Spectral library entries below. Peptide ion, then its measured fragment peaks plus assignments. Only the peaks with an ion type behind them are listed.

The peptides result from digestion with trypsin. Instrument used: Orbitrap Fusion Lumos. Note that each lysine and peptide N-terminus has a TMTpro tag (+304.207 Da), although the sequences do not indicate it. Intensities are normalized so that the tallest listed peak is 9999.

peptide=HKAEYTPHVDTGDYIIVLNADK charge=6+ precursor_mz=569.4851
Mz = 687.361; h = 9999; ann = b13+++
Mz = 741.716; h = 3009; ann = b14+++
Mz = 566.347; h = 2348; ann = y2
Mz = 451.320; h = 2198; ann = y1
Mz = 669.887; h = 1679; ann = b6++
Mz = 596.329; h = 1544; ann = b10+++
Mz = 524.964; h = 1427; ann = b8+++
Mz = 136.076; h = 1385; ann = imm(Y)
Mz = 637.384; h = 1164; ann = y3
Mz = 751.427; h = 1111; ann = y4
Mz = 557.987; h = 781; ann = b9+++
Mz = 786.942; h = 620; ann = b8++
Mz = 779.410; h = 599; ann = b15+++
Mz = 305.214; h = 431; ann = cleaved tag
Mz = 1030.537; h = 425; ann = b13++
Mz = 185.165; h = 345; ann = int IV-CO
Mz = 1112.570; h = 345; ann = b14++ M+1
Mz = 228.134; h = 308; ann = int LN
Mz = 847.479; h = 282; ann = y5-NH3
Mz = 864.508; h = 249; ann = y5
Mz = 479.279; h = 241; ann = b7+++
Mz = 437.791; h = 224; ann = b2++
Mz = 235.118; h = 190; ann = int PH
Mz = 207.124; h = 180; ann = int PH-CO
Mz = 1112.070; h = 167; ann = b14++
Mz = 894.492; h = 167; ann = b10++ M+1
Mz = 213.159; h = 167; ann = int IV
Mz = 358.889; h = 159; ann = b4+++
Mz = 446.927; h = 140; ann = b6+++
Mz = 473.311; h = 128; ann = b3++
Mz = 413.245; h = 127; ann = b5+++
Mz = 893.991; h = 114; ann = b10++
Conf.: 99%

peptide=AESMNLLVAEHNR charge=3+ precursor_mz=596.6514
Mz = 837.408; h = 9999; ann = b5
Mz = 725.368; h = 8168; ann = y6
Mz = 592.326; h = 7104; ann = b3
Mz = 626.299; h = 7099; ann = y5
Mz = 723.367; h = 4785; ann = b4
Mz = 505.294; h = 3025; ann = b2
Mz = 426.220; h = 2903; ann = y3
Mz = 950.492; h = 2585; ann = b6
Mz = 574.315; h = 2055; ann = b3-H2O
Mz = 555.263; h = 1999; ann = y4
Mz = 376.252; h = 1089; ann = b1
Mz = 409.192; h = 1054; ann = y3-NH3
Mz = 809.415; h = 961; ann = a5
Mz = 708.342; h = 922; ann = y6-NH3
Mz = 175.119; h = 783; ann = y1
Mz = 289.161; h = 747; ann = y2
Mz = 695.372; h = 737; ann = a4
Mz = 313.654; h = 604; ann = y5++
Mz = 338.147; h = 593; ann = int AEH
Mz = 363.188; h = 585; ann = y6++
Mz = 609.272; h = 536; ann = y5-NH3
Mz = 110.071; h = 513; ann = imm(H)
Mz = 272.135; h = 500; ann = y2-NH3
Mz = 1065.579; h = 500; ann = y9
Mz = 246.090; h = 483; ann = int MN
Mz = 705.358; h = 441; ann = b4-H2O
Mz = 922.497; h = 432; ann = a6
Mz = 333.122; h = 402; ann = int SMN
Mz = 564.331; h = 393; ann = a3
Mz = 821.420; h = 384; ann = y7-NH3
Mz = 1063.575; h = 381; ann = b7
Mz = 305.215; h = 380; ann = cleaved tag
Mz = 477.299; h = 274; ann = a2
Mz = 213.613; h = 269; ann = y3++
Mz = 1046.554; h = 262; ann = b7-NH3
Mz = 348.257; h = 239; ann = a1
Mz = 249.098; h = 217; ann = int EH-H2O
Mz = 267.108; h = 214; ann = int EH
Conf.: 99%